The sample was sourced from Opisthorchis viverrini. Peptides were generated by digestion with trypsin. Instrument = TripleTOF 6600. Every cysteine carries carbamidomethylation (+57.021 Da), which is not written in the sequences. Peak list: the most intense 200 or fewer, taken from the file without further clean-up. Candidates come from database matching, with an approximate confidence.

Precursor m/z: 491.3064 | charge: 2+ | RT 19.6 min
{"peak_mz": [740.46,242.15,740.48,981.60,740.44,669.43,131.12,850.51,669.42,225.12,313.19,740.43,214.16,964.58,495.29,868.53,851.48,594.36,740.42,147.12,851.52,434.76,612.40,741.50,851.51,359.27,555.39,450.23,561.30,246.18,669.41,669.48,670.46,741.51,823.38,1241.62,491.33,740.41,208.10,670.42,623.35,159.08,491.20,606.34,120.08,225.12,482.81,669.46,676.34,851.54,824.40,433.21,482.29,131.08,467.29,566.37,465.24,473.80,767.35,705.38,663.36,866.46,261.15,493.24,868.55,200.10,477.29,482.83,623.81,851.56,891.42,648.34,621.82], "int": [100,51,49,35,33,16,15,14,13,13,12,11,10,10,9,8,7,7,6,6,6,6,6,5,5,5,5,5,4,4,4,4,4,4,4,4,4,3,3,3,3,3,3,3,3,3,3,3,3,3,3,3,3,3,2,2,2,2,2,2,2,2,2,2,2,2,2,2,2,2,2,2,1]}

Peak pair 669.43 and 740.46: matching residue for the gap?
For a gap of 71.03, the match is alanine (A), with residue mass 71.04.

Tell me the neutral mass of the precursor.
Applying (m/z − 1.00728) × 2 yields 980.598 Da.

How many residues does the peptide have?
Number of residues: 10.

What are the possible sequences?
LQAGGPVLVK
P(correct): 0.99

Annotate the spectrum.
200.10  int(QA)
214.16  a2
225.12  b2-NH3
242.15  b2
246.18  y2
313.19  b3
359.27  y3
434.76  y9++
555.39  y5
606.34  b7-NH3
612.40  y6
623.35  b7
669.43  y7
740.46  y8
868.53  y9